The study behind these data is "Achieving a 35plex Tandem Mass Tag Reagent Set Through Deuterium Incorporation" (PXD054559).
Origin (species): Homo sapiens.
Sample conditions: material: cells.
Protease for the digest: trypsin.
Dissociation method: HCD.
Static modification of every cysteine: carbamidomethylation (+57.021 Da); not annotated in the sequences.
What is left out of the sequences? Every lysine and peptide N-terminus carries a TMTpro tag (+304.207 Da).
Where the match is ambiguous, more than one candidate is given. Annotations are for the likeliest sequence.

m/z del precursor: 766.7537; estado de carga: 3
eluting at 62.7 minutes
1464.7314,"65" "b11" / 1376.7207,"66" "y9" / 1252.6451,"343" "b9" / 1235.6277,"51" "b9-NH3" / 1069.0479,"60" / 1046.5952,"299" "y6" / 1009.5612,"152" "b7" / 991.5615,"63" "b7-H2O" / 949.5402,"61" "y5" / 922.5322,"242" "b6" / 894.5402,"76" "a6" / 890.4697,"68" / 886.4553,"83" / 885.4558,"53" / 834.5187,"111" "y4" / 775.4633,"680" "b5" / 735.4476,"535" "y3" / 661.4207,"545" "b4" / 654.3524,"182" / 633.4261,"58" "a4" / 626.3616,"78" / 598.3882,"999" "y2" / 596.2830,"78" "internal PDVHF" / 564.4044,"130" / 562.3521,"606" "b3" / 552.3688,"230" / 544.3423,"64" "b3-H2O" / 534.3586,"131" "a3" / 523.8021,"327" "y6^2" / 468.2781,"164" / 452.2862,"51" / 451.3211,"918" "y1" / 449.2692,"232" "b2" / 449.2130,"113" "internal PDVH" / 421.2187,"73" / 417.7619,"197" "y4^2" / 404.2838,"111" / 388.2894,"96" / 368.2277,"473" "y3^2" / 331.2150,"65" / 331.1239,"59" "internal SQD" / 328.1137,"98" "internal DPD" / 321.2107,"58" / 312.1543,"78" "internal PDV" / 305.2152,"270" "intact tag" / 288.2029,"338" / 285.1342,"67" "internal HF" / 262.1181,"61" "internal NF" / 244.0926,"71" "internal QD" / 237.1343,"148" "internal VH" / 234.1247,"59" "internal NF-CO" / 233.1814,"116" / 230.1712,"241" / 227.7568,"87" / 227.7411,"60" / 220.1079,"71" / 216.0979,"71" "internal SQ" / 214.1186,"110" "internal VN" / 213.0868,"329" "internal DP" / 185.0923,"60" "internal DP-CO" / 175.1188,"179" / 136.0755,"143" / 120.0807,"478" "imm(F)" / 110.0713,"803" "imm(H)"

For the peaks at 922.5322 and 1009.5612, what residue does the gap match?
The gap is 87.0290, which matches serine (S), residue mass 87.0320.

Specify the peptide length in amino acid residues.
15 residues long.

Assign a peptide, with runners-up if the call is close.
GSIVNFSQDPDVHFK 0.99

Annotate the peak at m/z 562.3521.
The peak at m/z 562.3521 belongs to b3, i.e. the first 3 residues (GSI), charge 1+.

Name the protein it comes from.
Clathrin heavy chain 1 (CLTC, Q00610), residues 716 to 730.

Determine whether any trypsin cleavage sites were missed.
No missed sites.